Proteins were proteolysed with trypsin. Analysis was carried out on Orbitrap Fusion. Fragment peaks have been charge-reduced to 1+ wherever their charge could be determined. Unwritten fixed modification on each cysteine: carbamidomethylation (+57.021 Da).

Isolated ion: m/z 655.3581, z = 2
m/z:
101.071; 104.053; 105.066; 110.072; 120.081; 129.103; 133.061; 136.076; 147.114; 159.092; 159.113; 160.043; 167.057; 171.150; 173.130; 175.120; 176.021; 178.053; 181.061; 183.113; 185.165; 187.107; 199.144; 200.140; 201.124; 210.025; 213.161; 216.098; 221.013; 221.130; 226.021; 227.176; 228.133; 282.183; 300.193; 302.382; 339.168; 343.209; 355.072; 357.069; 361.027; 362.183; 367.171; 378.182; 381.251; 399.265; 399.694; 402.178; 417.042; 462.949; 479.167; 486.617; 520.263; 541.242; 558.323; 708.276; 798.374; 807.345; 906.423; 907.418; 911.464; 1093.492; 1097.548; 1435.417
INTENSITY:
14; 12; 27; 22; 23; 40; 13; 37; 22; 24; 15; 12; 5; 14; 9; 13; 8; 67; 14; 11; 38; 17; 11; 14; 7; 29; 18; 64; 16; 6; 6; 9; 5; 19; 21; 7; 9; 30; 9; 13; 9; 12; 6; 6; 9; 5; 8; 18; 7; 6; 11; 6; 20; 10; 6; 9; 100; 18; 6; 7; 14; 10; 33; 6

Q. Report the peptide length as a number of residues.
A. 12 amino acid residues.

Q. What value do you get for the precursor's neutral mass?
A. Evaluating 2 × (m/z − 1.00728) gives 1308.702 Da.

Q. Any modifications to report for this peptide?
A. No.

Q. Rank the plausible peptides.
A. LVSVLPNEDPAR [99%]

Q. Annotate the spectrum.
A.
m/z 175.120: y1
m/z 185.165: a2
m/z 213.161: b2
m/z 282.183: b3-18
m/z 300.193: b3
m/z 343.209: y3
m/z 381.251: b4-18
m/z 399.265: b4
m/z 399.694: y7(2+)
m/z 798.374: y7
m/z 911.464: y8
m/z 1097.548: y10

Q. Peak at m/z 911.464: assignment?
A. Peak m/z 911.464 -> y8: the last 8 residues (LPNEDPAR), charge 1+.

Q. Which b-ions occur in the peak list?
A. b2, b3 and b4.